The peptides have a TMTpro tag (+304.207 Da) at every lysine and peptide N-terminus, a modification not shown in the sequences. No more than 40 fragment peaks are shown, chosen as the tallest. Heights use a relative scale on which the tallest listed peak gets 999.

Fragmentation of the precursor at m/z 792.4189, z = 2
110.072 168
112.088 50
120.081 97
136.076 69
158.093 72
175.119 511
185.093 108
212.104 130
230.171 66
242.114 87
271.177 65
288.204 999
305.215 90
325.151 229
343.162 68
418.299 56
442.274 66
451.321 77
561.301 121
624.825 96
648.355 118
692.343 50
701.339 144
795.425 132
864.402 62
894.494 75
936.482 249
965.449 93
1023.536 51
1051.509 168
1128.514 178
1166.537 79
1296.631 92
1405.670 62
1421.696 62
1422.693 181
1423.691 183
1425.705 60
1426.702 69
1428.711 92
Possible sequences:
1. LDDFVETGDIR (0.99)
PTMs: only the fixed ones; Molecular formula: C63[13C]7H111N15[15N]2O24; Precursor error: +4.4 ppm; Share of listed intensity explained: 56%; Bond coverage: 8 of 10; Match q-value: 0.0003; Protein match: Lysosome membrane protein 2 (Scarb2, O35114); Protein's organism: Mus musculus; Observed mass: 1582.823 Da; Stretches of unproven order: T7-D9
Peaks accounted for: R-NH3 immonium 112.088 | F immonium 120.081 | y1-NH3 158.093 | y1 175.119 | y2-NH3 271.177 | y2 288.204 | intact tag 305.215 | b1 418.299 | y5 561.301 | b3 648.355 | b4 795.425 | b5 894.494 | y8 936.482 | b6 1023.536 | y9 1051.509 | y10 1166.537 | b9 1296.631

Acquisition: The analysed material came from Mus musculus. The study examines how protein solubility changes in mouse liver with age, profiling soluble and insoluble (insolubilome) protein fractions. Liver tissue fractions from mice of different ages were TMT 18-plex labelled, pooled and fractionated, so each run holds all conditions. Protein cleavage by trypsin. Instrument and fragmentation method: Orbitrap Exploris 480, HCD.